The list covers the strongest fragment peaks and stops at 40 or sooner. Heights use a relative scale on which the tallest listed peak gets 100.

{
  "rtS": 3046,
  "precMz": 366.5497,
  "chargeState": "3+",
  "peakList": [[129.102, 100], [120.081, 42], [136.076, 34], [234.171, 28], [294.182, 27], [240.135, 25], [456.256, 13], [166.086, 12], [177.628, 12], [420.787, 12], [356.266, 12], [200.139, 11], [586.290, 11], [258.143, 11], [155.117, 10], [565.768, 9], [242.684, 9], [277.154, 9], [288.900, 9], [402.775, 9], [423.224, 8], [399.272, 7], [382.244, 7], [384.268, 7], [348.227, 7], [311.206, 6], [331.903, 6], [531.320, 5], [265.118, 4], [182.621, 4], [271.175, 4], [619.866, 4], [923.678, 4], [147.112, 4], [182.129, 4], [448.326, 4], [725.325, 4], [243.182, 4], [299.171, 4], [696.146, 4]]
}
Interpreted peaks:
120.081 immonium F
136.076 immonium Y
166.086 y1
182.129 b2-H2O
200.139 b2
271.175 int AKA
277.154 y2-NH3
294.182 y2
311.206 b3-NH3
382.244 b4-NH3
399.272 b4
423.224 y3
586.290 y4
ID: KAKAIYEKF - confident
Modifications: none | Elemental formula: C53H84N12O13 | Theoretical neutral mass: 1096.6281 Da | Mass error: -0.7 ppm | Share of listed intensity explained: 36% | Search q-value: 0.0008 | Source protein: Regulator of G-protein signaling 18 (RGS18, Q9NS28) | Location: 134-142 | Organism: Homo sapiens | Residues the ladder does not order: K1-A2, K3-A4

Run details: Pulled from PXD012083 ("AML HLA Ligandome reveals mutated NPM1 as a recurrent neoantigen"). Species: Homo sapiens. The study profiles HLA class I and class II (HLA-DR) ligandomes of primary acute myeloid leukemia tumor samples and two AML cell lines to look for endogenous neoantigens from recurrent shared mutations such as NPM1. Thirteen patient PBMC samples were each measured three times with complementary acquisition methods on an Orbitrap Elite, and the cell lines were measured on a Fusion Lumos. Sample details: material: peripheral blood mononuclear cells; clinical group: acute myeloid leukemia; extract: HLA-bound peptides (immunoprecipitation). The peptides were analyzed without enzymatic digestion. For these spectra the fragmentation method was HCD.